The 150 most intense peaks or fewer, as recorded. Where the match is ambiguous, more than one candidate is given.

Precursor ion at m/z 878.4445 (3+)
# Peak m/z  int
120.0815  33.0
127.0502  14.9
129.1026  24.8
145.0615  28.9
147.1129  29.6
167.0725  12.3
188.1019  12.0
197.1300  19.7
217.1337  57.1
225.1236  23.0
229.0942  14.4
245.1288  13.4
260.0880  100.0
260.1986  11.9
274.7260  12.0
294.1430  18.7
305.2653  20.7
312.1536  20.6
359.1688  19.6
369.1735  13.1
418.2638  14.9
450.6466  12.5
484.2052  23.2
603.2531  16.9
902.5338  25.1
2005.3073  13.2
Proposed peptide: [-17.0265]-QLSGDPFNNFISANDKGSLVQGTIK
Match confidence: 0.90
Molecular formula: C116H181N31O39
Explained intensity: 62%
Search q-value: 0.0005
From protein: 30S ribosomal protein S1 (rpsA, Q0KDH6)
Stretches of unproven order: Q1-L2, P6-K16, G17-Q21, G22-T23
Fragment annotation: y1 147.1129, y2 260.1986, y4 418.2638, y9 902.5338, b2 225.1236, b3 312.1536, b4 369.1735, b5 484.2052, y1-H2O 129.1026, b3-H2O 294.1430, a2 197.1300, internal-SGD 260.0880, internal-PFN 359.1688, imm(F) 120.0815

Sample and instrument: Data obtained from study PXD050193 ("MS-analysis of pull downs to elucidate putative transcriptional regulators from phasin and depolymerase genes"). The sample under study is from Cupriavidus necator H16. Sample details: strain: Re2058/pCB113 (derived from H16); material: promoter pull-down eluate from crude protein extract; medium: mineral salts medium with canola oil and urea; treatment: promoter DNA pull-down. Protease for the digest: trypsin. Spectrometer: Q Exactive HF. Charge deconvolution was applied to those fragments whose charge was readable.